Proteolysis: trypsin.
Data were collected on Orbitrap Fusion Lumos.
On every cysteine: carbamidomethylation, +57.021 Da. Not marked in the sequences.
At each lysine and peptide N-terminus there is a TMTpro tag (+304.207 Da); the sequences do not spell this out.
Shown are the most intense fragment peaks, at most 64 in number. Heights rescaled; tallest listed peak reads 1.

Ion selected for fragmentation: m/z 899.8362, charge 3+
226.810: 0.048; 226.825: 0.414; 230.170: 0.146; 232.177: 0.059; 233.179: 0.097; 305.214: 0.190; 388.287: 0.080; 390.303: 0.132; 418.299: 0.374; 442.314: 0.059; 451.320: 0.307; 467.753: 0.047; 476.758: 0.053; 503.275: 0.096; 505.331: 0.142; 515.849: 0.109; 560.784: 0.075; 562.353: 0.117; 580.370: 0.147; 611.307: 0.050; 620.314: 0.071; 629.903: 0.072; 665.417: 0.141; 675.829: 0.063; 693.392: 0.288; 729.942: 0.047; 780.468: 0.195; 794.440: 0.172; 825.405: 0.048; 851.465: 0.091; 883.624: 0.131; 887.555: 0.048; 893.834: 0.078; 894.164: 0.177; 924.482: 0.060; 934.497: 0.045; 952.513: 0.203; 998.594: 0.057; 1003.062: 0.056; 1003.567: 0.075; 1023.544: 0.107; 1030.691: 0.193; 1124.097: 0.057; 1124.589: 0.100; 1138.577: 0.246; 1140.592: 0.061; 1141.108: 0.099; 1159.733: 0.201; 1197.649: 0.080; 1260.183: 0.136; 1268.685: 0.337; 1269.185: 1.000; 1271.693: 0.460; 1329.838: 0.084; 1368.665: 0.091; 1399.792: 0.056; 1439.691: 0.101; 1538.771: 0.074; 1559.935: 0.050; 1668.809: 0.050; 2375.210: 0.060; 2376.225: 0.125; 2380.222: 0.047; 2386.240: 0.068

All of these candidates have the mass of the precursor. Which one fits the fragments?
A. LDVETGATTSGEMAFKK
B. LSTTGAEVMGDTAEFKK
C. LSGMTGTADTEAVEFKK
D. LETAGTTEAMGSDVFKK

Option: C; peptide: LSGMTGTADTEAVEFKK. b and y ions that find a matching peak: 8 for A, 12 for B, 28 for C and 8 for D.

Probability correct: 99%
Peak labels: [(305.214, "whole tag"), (390.303, "a1"), (418.299, "b1"), (442.314, "y2(2+)"), (451.320, "y1"), (505.331, "b2"), (515.849, "y3(2+)"), (562.353, "b3"), (580.370, "y4(2+)"), (629.903, "y5(2+)"), (665.417, "y6(2+)"), (693.392, "b4"), (729.942, "y7(2+)"), (780.468, "y8(2+)"), (794.440, "b5"), (851.465, "b6"), (883.624, "y2"), (893.834, "parent-H2O(3+)"), (894.164, "parent-NH3(3+)"), (934.497, "b7-H2O"), (952.513, "b7"), (1003.062, "y13(2+)"), (1003.567, "y13(2+) iso1"), (1023.544, "b8"), (1030.691, "y3"), (1124.097, "b16(2+)"), (1124.589, "b16(2+) iso1"), (1138.577, "b9"), (1140.592, "y16(2+)"), (1159.733, "y4"), (1329.838, "y6"), (1368.665, "b11"), (1439.691, "b12"), (1538.771, "b13"), (1559.935, "y8")]